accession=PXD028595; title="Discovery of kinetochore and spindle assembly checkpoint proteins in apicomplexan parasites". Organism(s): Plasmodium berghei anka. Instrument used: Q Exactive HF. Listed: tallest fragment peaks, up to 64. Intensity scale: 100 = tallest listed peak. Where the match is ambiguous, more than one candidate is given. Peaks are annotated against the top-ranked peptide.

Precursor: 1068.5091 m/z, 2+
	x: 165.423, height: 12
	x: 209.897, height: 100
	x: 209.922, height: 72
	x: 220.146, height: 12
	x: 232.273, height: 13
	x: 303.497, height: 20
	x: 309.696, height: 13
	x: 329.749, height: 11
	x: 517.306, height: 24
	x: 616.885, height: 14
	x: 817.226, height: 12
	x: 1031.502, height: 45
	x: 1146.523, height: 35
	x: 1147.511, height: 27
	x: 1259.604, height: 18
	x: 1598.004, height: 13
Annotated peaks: none
Shortlist: no confident match